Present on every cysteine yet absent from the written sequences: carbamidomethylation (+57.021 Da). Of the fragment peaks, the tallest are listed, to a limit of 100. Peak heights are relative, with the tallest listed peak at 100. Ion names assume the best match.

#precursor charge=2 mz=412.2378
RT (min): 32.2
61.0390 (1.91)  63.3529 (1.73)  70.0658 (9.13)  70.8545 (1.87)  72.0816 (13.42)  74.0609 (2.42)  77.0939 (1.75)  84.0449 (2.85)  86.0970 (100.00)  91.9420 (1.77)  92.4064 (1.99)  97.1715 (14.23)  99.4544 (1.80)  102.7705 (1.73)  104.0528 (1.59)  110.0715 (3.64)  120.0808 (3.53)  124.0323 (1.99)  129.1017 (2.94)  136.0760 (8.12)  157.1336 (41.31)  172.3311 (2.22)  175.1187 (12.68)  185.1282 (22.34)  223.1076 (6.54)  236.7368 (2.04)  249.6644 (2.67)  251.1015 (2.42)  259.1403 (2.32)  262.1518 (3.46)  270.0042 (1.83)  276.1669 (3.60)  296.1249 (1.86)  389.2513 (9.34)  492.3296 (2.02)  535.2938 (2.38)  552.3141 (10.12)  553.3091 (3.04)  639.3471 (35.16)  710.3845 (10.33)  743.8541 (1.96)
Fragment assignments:
- y1 +R, 175.12
- y2 +T, 276.17
- y3 +L, 389.25
- y4 +Y, 552.31
- y5 +S, 639.35
- y6 +A, 710.38
- b2 +LA, 185.13
- y2-17, 259.14
- a2, 157.13
- int. SY-28, 223.11
- int. SY, 251.10
- imm. T, 74.06
- imm. L/I, 86.10
- imm. Y, 136.08
Proposed peptides:
  LASYLTR | high
Molecular formula: C37H62N10O11; Theoretical neutral mass: 822.4600 Da; Mass error: +1.3 ppm; Explained intensity: 74%; Bond coverage: 6 of 6; From protein: Keratin, type I cuticular Ha2 (KRT32, Q14532); Position in protein: 107-113; Organism: Homo sapiens; Precursor neutral mass: 822.461 Da

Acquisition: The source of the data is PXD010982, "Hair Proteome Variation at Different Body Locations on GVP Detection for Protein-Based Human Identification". Biological source: Homo sapiens. Recorded for this sample: material: hair. The protease used was trypsin. Fragment spectra were generated by HCD and measured on Q Exactive.